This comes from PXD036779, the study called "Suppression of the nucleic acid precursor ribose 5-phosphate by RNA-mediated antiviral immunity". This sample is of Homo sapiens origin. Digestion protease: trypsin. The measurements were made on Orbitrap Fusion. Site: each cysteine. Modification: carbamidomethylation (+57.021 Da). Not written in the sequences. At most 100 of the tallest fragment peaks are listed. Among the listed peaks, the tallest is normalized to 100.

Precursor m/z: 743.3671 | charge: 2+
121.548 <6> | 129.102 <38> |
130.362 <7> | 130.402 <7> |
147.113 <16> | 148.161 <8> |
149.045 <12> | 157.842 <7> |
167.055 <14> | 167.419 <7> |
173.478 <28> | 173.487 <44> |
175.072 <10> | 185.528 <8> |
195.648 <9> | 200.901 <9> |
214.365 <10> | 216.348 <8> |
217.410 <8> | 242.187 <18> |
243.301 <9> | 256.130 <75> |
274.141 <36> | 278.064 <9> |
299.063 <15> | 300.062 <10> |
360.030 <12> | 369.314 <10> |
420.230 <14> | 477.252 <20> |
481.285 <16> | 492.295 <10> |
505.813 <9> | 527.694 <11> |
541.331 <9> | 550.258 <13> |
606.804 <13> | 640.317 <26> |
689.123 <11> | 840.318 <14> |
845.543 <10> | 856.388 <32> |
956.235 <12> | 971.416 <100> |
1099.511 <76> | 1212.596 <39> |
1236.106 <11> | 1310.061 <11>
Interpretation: SSVLKDSEYGCLK
Reliability: very high
Modified residues: only the fixed ones | Elemental formula: C63H104N16O23S | Calculated monoisotopic mass: 1484.7181 Da | Precursor mass error: +1.0 ppm | Bonds covered: 9 of 12 | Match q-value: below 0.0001 | From protein: Endoribonuclease Dicer (DICER1, Q9UPY3) | Organism: Homo sapiens | Residues the ladder does not order: S7-E8, C11-L12
Labelled peaks: 129.102 [y1-H2O] | 147.113 [y1] | 175.072 [b2] | 242.187 [y2-H2O] | 256.130 [b3-H2O] | 274.141 [b3] | 420.230 [y3] | 477.252 [y4] | 550.258 [y9++] | 606.804 [y10++] | 640.317 [y5] | 856.388 [y7] | 971.416 [y8] | 1099.511 [y9] | 1212.596 [y10]